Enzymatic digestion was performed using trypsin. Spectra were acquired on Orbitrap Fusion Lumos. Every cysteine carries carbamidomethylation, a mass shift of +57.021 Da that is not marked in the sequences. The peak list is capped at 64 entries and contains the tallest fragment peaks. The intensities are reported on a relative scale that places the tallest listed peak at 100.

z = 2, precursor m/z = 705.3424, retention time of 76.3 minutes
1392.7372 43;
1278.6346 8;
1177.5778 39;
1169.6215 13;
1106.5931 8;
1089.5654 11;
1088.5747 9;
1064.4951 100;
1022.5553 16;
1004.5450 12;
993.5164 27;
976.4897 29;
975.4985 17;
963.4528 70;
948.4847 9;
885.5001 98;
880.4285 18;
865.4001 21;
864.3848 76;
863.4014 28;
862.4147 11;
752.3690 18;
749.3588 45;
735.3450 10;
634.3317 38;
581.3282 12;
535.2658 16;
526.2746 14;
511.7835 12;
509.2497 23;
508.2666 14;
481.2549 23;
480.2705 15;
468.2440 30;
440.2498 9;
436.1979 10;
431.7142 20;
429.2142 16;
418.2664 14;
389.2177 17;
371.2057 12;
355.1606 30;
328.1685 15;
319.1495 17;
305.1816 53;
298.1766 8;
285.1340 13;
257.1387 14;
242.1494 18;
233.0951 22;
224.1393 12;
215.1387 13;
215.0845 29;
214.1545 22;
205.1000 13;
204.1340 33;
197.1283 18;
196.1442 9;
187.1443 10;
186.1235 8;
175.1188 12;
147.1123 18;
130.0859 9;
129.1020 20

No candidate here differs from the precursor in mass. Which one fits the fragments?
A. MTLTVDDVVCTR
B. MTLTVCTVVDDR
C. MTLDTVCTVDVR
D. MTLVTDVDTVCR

A; MTLTVDDVVCTR. Matched b and y ions per candidate: 11 for A, 7 for B, 7 for C and 8 for D.

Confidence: 99%
Peak identities:
175.1188: y1
436.1979: y3
535.2658: y4
634.3317: y5
749.3588: y6
864.3848: y7
963.4528: y8
1064.4951: y9
1177.5778: y10
1278.6346: y11
233.0951: b2
215.0845: b2-18
328.1685: b3-18
429.2142: b4-18
205.1000: a2
Apparently also in the isolation window: QLFHPEQLITGK, 2+, precursor 705.89. Ions: y1 147.1123, y2 204.1340, b2 242.1494, y3 305.1816, b3 389.2177, y4 418.2664, b4 526.2746, b6 752.3690, b7 880.4285, y8 885.5001, b8 993.5164, y9 1022.5553, b9 1106.5931, y10 1169.6215